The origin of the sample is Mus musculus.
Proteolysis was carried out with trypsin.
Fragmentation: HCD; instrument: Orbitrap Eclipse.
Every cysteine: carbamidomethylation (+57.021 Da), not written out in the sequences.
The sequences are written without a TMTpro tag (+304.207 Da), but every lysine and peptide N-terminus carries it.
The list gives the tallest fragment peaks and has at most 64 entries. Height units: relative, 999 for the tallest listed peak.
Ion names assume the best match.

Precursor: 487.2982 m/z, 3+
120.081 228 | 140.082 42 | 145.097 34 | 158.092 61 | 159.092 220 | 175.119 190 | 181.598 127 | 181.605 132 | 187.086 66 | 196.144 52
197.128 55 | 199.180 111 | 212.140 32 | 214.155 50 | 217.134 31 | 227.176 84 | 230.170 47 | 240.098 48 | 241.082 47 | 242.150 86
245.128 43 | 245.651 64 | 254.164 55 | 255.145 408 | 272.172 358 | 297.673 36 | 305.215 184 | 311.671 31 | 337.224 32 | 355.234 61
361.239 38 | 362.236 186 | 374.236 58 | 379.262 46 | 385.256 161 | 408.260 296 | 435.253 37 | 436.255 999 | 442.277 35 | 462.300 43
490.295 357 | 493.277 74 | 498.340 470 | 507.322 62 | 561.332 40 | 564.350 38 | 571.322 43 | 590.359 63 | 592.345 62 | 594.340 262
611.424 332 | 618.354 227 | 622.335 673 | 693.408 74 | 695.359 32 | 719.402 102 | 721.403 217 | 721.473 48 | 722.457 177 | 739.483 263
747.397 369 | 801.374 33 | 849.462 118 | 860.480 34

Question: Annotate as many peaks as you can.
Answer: 175.119: y1 +R, 272.172: y2 +P, 385.256: y3 +I, 498.340: y4 +L, 611.424: y5 +L, 739.483: y6 +Q, 436.255: b1 +M, 622.335: b2 +W, 721.403: b3 +V, 849.462: b4 +Q, 158.092: y1-NH3, 254.164: y2-H2O, 255.145: y2-NH3, 722.457: y6-NH3, 408.260: a1, 594.340: a2, 693.408: a3, 199.180: int. LL-CO, 214.155: int. QL-CO, 227.176: int. LL, 242.150: int. QL, 355.234: int. QLL, 159.092: imm W, 305.215: whole tag

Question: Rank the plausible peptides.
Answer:
#1 MWVQLLIPR (prob. 99%)

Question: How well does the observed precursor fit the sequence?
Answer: The error is +1.5 ppm, given a calculated m/z of 487.2975.